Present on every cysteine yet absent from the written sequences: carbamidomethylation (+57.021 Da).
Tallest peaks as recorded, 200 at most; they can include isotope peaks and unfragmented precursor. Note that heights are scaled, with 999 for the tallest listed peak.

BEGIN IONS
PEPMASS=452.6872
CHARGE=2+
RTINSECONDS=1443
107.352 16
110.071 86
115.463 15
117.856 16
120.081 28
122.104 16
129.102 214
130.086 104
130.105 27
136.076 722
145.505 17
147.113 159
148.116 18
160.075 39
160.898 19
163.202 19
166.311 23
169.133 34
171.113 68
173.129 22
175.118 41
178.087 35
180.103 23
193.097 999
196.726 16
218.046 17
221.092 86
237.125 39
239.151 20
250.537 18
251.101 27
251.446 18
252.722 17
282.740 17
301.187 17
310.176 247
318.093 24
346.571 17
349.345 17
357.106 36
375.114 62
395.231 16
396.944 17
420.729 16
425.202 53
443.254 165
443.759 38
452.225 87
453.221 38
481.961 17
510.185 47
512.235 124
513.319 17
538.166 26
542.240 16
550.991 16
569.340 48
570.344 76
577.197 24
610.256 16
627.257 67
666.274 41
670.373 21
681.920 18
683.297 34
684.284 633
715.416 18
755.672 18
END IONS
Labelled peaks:
mz,ion
147.11,y1 +K
310.18,y2 +Y
425.20,y3 +D
512.24,y4 +S
627.26,y5 +N(+0.98)
684.28,y6 +G
221.09,b2 +GY
129.10,y1-H2O
130.09,y1-NH3
666.27,y6-H2O
193.10,a2
318.09,internal N(+0.98)SD
375.11,internal GN(+0.98)SD
136.08,Y immonium
130.11,y1-H2O M+1
148.12,y1 M+1
Ranking:
#1 GYGN(+0.98)SDYK	confident, 99%
PTMs: deamidation on N4; Molecular formula: C39H53N9O16; Theoretical neutral mass: 903.3610 Da; Error: -1.3 ppm; Source protein: Complement C5 (C5, P01031); Organism: Homo sapiens; Neutral mass: 903.360 Da; Stretches of unproven order: G1-Y2

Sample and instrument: Sample origin: Homo sapiens. Enzyme: trypsin. Precursor fragmentation: HCD.